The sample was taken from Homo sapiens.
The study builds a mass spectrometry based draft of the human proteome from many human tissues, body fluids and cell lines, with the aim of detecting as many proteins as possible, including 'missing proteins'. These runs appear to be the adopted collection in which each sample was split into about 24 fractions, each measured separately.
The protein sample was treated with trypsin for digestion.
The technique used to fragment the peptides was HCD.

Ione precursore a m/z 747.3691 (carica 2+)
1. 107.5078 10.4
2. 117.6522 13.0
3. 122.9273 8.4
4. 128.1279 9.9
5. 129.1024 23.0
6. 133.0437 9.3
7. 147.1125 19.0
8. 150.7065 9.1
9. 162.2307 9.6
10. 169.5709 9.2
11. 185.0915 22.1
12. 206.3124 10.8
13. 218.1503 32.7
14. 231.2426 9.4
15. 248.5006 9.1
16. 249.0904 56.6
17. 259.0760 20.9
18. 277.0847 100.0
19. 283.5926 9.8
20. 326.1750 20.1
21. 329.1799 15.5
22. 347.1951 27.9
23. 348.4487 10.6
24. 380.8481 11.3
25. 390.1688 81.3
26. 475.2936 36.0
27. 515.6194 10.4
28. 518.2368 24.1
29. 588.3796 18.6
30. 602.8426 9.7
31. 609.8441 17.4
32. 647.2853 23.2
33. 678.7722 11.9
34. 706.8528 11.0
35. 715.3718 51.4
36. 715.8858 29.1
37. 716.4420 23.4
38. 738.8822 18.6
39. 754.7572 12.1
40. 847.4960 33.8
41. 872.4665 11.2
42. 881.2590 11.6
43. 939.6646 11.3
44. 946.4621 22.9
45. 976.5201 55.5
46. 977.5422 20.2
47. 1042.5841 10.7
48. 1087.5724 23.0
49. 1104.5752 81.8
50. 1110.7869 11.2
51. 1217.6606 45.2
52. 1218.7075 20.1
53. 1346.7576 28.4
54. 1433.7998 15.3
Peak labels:
y1 +K 147.11
y2 +A 218.15
y3 +E 347.20
y4 +K 475.29
y5 +L 588.38
y6 +Q 716.44
y8 +EM 976.52
y9 +Q 1104.58
y10 +I 1217.66
b2 +M(ox)E 277.08
b3 +I 390.17
b4 +Q 518.24
b5 +E 647.29
y1-H2O 129.10
y3-H2O 329.18
y9-NH3 1087.57
b2-H2O 259.08
b3-CH4SO 326.18
a2 249.09
precursor-CH4SO++ 715.37
Best candidate: M(ox)EIQEMQLKEAK
Confidence: 50%
Could also be: M(ox)ELQEMQLKEAK (prob. 50%)
Measured neutral mass: 1492.724 Da